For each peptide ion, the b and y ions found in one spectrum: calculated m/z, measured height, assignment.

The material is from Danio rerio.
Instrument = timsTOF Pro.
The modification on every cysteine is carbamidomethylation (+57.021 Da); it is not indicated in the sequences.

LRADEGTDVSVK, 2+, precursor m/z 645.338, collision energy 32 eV
BEGIN PEAKS
270.192 (976) [b2]
333.213 (704) [y3]
432.282 (522) [y4]
456.257 (726) [b4]
547.309 (340) [y5]
585.299 (500) [b5]
642.321 (659) [b6]
705.378 (477) [y7]
743.368 (500) [b7]
834.420 (613) [y8]
858.395 (204) [b8]
957.464 (976) [b9]
1044.496 (999) [b10]
END PEAKS

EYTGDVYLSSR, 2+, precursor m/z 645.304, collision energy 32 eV
BEGIN PEAKS
293.113 (375) [b2]
349.183 (343) [y3]
462.267 (562) [y4]
566.209 (999) [b5]
625.330 (905) [y5]
724.399 (156) [y6]
839.426 (749) [y7]
896.447 (375) [y8]
997.495 (140) [y9]
END PEAKS

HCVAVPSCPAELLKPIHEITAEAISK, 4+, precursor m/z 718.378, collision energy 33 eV
BEGIN PEAKS
234.145 (86) [y2]
284.139 (292) [b5²⁺]
298.097 (222) [b2]
332.665 (185) [b6²⁺]
347.229 (103) [y3]
376.181 (115) [b7²⁺]
397.165 (181) [b3]
418.266 (115) [y4]
468.202 (501) [b4]
504.723 (201) [b9²⁺]
540.242 (288) [b10²⁺]
549.793 (197) [y10²⁺]
567.271 (999) [b5]
606.335 (156) [y11²⁺]
618.346 (123) [y6]
654.862 (197) [y12²⁺]
664.324 (189) [b6]
718.909 (185) [y13²⁺]
719.393 (255) [y7]
751.356 (247) [b7]
775.451 (119) [y14²⁺]
831.993 (317) [y15²⁺]
832.477 (140) [y8]
886.963 (37) [b16²⁺]
896.514 (214) [y16²⁺]
911.386 (189) [b8]
932.033 (275) [y17²⁺]
961.520 (78) [y9]
980.559 (263) [y18²⁺]
1060.575 (169) [y19²⁺]
1098.579 (49) [y10]
1104.091 (111) [y20²⁺]
1308.716 (37) [y12]
END PEAKS

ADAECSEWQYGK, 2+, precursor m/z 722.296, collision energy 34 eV
BEGIN PEAKS
204.134 (180) [y2]
258.108 (207) [b3]
367.198 (999) [y3]
387.151 (541) [b4]
495.256 (392) [y4]
547.182 (282) [b5]
634.214 (79) [b6]
681.336 (379) [y5]
763.256 (299) [b7]
810.378 (167) [y6]
897.410 (620) [y7]
949.336 (101) [b8]
1057.441 (427) [y8]
1186.483 (136) [y9]
1257.521 (198) [y10]
END PEAKS

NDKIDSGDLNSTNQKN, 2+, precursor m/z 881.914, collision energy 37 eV
BEGIN PEAKS
261.156 (708) [y2]
358.172 (152) [b3]
389.214 (126) [y3]
471.256 (999) [b4]
503.257 (341) [y4]
586.283 (594) [b5]
604.305 (721) [y5]
673.315 (506) [b6]
691.337 (645) [y6]
730.337 (177) [b7]
805.380 (430) [y7]
918.464 (152) [y8]
1090.512 (114) [y10]
1177.544 (278) [y11]
1292.571 (316) [y12]
END PEAKS

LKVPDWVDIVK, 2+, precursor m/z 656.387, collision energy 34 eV
BEGIN PEAKS
242.186 (188) [b2]
341.255 (720) [b3]
359.265 (401) [y3]
474.292 (229) [y4]
553.334 (246) [b5]
573.361 (450) [y5]
739.414 (74) [b6]
759.440 (180) [y6]
838.482 (180) [b7]
874.467 (115) [y7]
953.509 (156) [b8]
971.520 (999) [y8]
1070.588 (565) [y9]
1165.662 (98) [b10]
1198.683 (229) [y10]
END PEAKS

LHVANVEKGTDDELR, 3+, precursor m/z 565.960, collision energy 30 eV
BEGIN PEAKS
251.150 (360) [b2]
268.153 (400) [b5²⁺]
350.219 (373) [b3]
382.208 (639) [b7²⁺]
417.246 (919) [y3]
421.256 (120) [b4]
467.235 (599) [y8²⁺]
525.291 (866) [b10²⁺]
531.757 (639) [y9²⁺]
532.273 (999) [y4]
535.299 (613) [b5]
582.804 (773) [b11²⁺]
634.367 (506) [b6]
640.318 (133) [b12²⁺]
647.299 (773) [y5]
673.831 (306) [y12²⁺]
723.365 (866) [y13²⁺]
748.347 (453) [y6]
761.381 (280) [b14²⁺]
763.410 (146) [b7]
805.369 (360) [y7]
891.505 (133) [b8]
933.464 (613) [y8]
1062.506 (546) [y9]
1161.575 (160) [y10]
END PEAKS

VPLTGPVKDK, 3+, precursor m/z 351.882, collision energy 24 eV
BEGIN PEAKS
262.140 (200) [y2]
293.682 (749) [y5²⁺]
322.192 (916) [y6²⁺]
372.716 (833) [y7²⁺]
390.235 (400) [y3]
468.282 (766) [b5]
489.303 (183) [y4]
586.356 (416) [y5]
643.377 (782) [y6]
744.425 (999) [y7]
857.509 (516) [y8]
END PEAKS